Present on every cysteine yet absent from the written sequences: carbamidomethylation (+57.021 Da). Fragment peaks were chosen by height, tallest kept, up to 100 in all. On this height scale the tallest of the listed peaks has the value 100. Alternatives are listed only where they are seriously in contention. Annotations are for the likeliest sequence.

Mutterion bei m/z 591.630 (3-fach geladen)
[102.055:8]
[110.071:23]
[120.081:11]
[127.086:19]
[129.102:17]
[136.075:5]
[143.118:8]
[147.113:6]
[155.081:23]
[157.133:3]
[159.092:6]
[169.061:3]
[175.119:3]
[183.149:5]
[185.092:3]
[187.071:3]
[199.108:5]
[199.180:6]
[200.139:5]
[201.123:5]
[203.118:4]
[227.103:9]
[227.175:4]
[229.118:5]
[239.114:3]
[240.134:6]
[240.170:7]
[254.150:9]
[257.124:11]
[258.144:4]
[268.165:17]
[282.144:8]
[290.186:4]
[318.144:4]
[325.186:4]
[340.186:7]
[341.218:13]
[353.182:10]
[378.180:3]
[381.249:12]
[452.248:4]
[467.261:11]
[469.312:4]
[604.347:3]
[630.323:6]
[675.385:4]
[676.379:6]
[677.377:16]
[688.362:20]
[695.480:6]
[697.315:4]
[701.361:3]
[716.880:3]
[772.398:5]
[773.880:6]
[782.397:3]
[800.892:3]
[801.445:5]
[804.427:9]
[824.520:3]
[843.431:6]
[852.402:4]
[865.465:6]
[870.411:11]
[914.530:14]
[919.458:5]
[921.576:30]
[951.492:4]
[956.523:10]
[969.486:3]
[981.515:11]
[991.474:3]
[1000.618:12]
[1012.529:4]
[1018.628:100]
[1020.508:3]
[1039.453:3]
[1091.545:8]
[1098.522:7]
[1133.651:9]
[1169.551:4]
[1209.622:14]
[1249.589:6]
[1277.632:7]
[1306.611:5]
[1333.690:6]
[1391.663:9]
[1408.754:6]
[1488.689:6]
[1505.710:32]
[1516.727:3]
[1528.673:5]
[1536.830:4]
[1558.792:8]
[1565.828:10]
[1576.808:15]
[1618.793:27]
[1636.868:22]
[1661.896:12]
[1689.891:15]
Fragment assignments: {"y1-18": 102.06, "imm H": 110.07, "a2": 127.09, "b2": 155.08, "imm W": 159.09, "y2-18": 239.11, "a3": 240.17, "y2": 257.12, "b3": 268.17, "int. PLN": 325.19, "y4": 467.26, "y7": 782.40, "y14-18^2": 800.89, "y8": 919.46, "b9": 991.47, "y9": 1020.51, "y10": 1091.55, "y11": 1277.63, "b12": 1306.61, "y12": 1391.66, "y13-17": 1488.69, "y13": 1505.71, "y14": 1618.79}
Interpretation: GPLNNWATHLSDPLHT 0.99
Mods: none
Calculated mass: 1771.8642 Da
Intensity explained: 27%
Backbone bonds with an ion: 10 of 15
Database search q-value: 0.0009
Neutral mass: 1771.868 Da
Cleavage: one end was not made by the enzyme

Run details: Derived from Nicotiana benthamiana. Experimental condition: material: leaf nuclear fractions and isolated Cajal bodies; extract: fluorescence-activated sorted nuclei and particles, crosslink reversed; method: label-free, Orbitrap Exploris 480, top20 HCD; pooled peak list. The peptides result from digestion with trypsin. The software merged each recognised isotope cluster into one peak at charge 1.